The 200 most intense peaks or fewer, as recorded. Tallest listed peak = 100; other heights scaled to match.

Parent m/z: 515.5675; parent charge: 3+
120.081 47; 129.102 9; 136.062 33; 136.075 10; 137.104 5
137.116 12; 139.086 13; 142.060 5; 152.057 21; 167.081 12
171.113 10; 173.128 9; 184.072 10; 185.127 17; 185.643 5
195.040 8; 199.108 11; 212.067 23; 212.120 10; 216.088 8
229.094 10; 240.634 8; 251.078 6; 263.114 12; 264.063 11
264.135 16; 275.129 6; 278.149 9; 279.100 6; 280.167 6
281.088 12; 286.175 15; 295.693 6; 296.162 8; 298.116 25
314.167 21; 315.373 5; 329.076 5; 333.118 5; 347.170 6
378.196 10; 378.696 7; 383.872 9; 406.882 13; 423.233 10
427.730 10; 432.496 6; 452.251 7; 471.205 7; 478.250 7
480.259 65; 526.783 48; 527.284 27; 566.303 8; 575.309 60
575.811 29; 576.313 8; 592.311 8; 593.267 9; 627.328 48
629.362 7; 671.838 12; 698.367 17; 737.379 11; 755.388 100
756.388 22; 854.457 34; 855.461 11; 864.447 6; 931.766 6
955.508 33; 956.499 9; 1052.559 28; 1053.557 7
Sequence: NNS(ph)PPTVGAFGHTR(+10)
How sure: near certain
Alternatives: none close
PTMs: phosphorylation on S3 and a heavy SILAC label on R14 | Molecular formula: C56[13C]6H96N17[15N]4O23P | Share of listed intensity explained: 72% | Cleavages seen: 12 of 13 | Taxon: Homo sapiens | Residues whose order the peaks leave open: none
Matched peaks: [(185.13, "y1 +R(+10)"), (286.18, "y2 +T"), (423.23, "y3 +H"), (212.12, "y3^2"), (480.26, "y4 +G"), (240.63, "y4^2"), (627.33, "y5 +F"), (314.17, "y5^2"), (698.37, "y6 +A"), (755.39, "y7 +G"), (378.20, "y7^2"), (854.46, "y8 +V"), (427.73, "y8^2"), (955.51, "y9 +T"), (478.25, "y9^2"), (1052.56, "y10 +P"), (526.78, "y10^2"), (575.31, "y11^2 +P"), (383.87, "y11^3"), (229.09, "b2 +NN"), (737.38, "y7-H2O"), (566.30, "y11-H2O^2"), (212.07, "b2-NH3"), (298.12, "b3-H3PO4"), (593.27, "b6-H3PO4"), (171.11, "internal PT-CO"), (199.11, "internal PT"), (278.15, "internal PPT-H2O"), (296.16, "internal PPT"), (452.25, "internal PPTVG"), (120.08, "Imm-F"), (378.70, "y7^2 M+1"), (527.28, "y10^2 M+1"), (575.81, "y11^2 M+1"), (576.31, "y11^2 M+2"), (756.39, "y7 M+1"), (855.46, "y8 M+1"), (956.50, "y9 M+1"), (1053.56, "y10 M+1")]

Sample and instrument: The specimen is from Homo sapiens. Run on Orbitrap Fusion.